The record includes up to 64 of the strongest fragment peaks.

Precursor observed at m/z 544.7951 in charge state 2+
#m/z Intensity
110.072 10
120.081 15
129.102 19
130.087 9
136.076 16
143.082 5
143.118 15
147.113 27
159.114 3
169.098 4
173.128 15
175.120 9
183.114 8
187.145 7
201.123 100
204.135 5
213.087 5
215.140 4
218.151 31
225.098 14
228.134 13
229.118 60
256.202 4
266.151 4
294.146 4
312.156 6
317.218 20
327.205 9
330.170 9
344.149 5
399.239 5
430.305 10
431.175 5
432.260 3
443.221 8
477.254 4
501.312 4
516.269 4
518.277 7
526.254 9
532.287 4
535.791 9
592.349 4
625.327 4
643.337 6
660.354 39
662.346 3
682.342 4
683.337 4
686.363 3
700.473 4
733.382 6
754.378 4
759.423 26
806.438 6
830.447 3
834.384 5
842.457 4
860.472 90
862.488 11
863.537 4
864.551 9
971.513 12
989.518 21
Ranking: {"VETVDDLVAK": "99%"}
Mods: none
Monoisotopic mass: 1087.5761 Da
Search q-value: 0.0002
Order not shown by the fragments: none
Matched peaks: y_1-H2O at 129.102, y_1-NH3 at 130.087, y_1 at 147.113, a_2 at 201.123, y_2 at 218.151, b_2 at 229.118, b_3-H2O at 312.156, y_3 at 317.218, b_3 at 330.170, y_4 at 430.305, int. TVDD at 431.175, b_5-H2O at 526.254, parent-H2O++ at 535.791, y_6-NH3 at 643.337, y_6 at 660.354, y_7 at 759.423, y_8-H2O at 842.457, y_8 at 860.472, y_9-H2O at 971.513, y_9 at 989.518

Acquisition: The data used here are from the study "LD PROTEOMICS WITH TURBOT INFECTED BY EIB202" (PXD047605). Source organism: Scophthalmus maximus. Sample details: material: liver lipid droplets; time: 48 hours post-injection; treatment: PBS injection (control). Proteolysis was carried out with trypsin. Setup: Q Exactive HF, HCD.